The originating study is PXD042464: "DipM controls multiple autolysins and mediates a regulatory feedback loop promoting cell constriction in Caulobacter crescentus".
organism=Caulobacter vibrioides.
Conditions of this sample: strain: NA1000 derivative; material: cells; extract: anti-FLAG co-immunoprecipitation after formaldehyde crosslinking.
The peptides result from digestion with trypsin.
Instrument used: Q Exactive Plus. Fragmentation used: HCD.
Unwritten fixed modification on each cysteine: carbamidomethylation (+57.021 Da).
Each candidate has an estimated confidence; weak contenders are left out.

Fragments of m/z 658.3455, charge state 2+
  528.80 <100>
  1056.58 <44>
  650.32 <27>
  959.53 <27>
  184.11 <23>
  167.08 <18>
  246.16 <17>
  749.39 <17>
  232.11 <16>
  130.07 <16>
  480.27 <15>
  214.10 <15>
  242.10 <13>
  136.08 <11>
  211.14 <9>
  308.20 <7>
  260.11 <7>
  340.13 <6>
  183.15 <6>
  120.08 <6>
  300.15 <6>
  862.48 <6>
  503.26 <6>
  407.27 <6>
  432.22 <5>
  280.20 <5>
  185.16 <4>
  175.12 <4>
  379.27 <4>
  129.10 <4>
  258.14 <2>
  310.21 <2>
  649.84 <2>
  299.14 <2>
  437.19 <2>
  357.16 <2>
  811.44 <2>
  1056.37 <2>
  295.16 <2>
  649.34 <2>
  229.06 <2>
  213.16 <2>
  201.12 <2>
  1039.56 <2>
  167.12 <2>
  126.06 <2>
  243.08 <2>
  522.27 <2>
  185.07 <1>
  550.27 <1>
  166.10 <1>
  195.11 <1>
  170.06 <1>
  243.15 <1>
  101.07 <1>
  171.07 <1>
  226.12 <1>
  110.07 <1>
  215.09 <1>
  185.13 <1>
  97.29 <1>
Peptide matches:
* QMPPLVFAGEAR [very strong]
Modified residues: none | Precursor error: +0.8 ppm | Source protein: Phospho-2-dehydro-3-deoxyheptonate aldolase (CCNA_02385, A0A0H3CBY3) | Protein's organism: Caulobacter vibrioides | Measured neutral mass: 1314.676 Da
What each peak is:
- y(1), 175.12
- y(2), 246.16
- y(4), 432.22
- y(5), 503.26
- y(6), 650.32
- y(7), 749.39
- y(8), 862.48
- y(9), 959.53
- y(9)++, 480.27
- y(10), 1056.58
- y(10)++, 528.80
- b(2), 260.11
- b(3), 357.16
- y(10)-NH3, 1039.56
- b(2)-H2O, 242.10
- b(2)-NH3, 243.08
- b(3)-NH3, 340.13
- b(4)-NH3, 437.19
- b(5)-NH3, 550.27
- a(1), 101.07
- a(2), 232.11
- precursor-H2O++, 649.34
- PP-CO internal, 167.12
- PL-CO internal, 183.15
- LV-CO internal, 185.16
- PP internal, 195.11
- PL internal, 211.14
- LV internal, 213.16
- PPL internal, 308.20
- PLV internal, 310.21
- PPLV internal, 407.27
- F immonium, 120.08